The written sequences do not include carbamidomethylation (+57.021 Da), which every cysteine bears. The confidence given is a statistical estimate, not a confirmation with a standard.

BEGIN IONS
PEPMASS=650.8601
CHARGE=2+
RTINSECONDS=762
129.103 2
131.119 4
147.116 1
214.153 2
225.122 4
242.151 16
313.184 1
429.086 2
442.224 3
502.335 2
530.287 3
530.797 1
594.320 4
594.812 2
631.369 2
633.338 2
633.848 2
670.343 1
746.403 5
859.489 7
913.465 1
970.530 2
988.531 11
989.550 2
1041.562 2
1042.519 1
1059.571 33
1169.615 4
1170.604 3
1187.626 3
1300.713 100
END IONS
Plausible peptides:
#1 IQAELDELNKK (confident, 99%)
PTMs: none | Theoretical neutral mass: 1299.7034 Da | Precursor mass error: +1.7 ppm | Explained intensity: 92% | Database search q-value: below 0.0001 | Precursor neutral mass: 1299.706 Da | Residues the ladder does not order: L8-K10
Annotated peaks: 147.116 -> y1, 502.335 -> y4, 631.369 -> y5, 746.403 -> y6, 859.489 -> y7, 988.531 -> y8, 1059.571 -> y9, 530.287 -> y9^2+, 1187.626 -> y10, 594.320 -> y10^2+, 242.151 -> b2, 313.184 -> b3, 442.224 -> b4, 670.343 -> b6, 129.103 -> y1-H2O, 970.530 -> y8-H2O, 1041.562 -> y9-H2O, 1169.615 -> y10-H2O, 1170.604 -> y10-NH3, 225.122 -> b2-NH3, 214.153 -> a2, 1300.713 -> prec

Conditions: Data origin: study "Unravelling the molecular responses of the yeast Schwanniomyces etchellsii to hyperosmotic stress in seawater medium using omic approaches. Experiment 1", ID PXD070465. Experimental condition: organism: Schwanniomyces etchellsii; strain: CECT 11406; material: yeast cells. Proteins were digested with trypsin. The instrument was TripleTOF 6600+.